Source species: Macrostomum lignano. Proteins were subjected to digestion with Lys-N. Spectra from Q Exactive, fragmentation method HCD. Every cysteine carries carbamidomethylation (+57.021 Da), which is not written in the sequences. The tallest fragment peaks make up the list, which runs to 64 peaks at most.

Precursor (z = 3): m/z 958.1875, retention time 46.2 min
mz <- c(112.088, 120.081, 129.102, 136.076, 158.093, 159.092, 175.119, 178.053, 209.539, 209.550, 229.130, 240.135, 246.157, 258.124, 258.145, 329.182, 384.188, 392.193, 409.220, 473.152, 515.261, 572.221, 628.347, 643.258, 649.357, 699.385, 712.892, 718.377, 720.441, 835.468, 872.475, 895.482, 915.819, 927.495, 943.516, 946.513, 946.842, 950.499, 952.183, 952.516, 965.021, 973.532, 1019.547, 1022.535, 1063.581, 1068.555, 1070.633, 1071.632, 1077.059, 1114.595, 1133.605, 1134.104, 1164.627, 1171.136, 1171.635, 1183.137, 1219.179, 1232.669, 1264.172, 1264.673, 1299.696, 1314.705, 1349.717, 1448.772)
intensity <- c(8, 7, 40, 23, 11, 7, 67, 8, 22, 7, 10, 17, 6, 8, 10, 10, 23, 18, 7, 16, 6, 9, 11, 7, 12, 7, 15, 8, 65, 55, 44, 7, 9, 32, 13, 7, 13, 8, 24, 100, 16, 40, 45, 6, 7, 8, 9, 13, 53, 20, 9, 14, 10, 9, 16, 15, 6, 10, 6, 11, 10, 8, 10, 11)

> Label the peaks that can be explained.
{"y(1)": 175.119, "y(2)": 246.157, "y(3)": 409.220, "y(6)": 720.441, "y(7)": 835.468, "y(8)": 950.499, "y(9)": 1063.581, "y(10)": 1164.627, "y(13)": 1448.772, "y(16)++": 895.482, "y(17)++": 973.532, "y(23)+++": 872.475, "b(2)": 258.145, "b(3)": 329.182, "b(4)": 515.261, "b(5)": 628.347, "b(6)": 699.385, "b(8)": 927.495, "b(12)++": 712.892, "b(18)++": 1019.547, "b(19)++": 1077.059, "b(20)++": 1133.605, "b(21)++": 1183.137, "b(22)++": 1232.669, "b(24)++": 1349.717, "y(1)-NH3": 158.093, "y(2)-NH3": 229.130, "y(3)-NH3": 392.193, "y(17)-NH3++": 965.021, "y(18)-NH3++": 1022.535, "y(20)-NH3++": 1114.595, "y(21)-NH3++": 1171.136, "y(22)-NH3++": 1264.172, "y(23)-NH3++": 1299.696, "b(2)-H2O": 240.135, "b(19)-NH3++": 1068.555, "p-H2O+++": 952.183, "p-NH3+++": 952.516, "int AW": 258.124, "imm. R-NH3": 112.088, "imm. Y": 136.076, "imm. W": 159.092, "b(20)++ isotope": 1134.104, "y(21)-NH3++ isotope": 1171.635, "y(22)-NH3++ isotope": 1264.673}

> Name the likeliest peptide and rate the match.
- KEAWLAIDRQGRGQVTIDDLVVYAR, probability 99%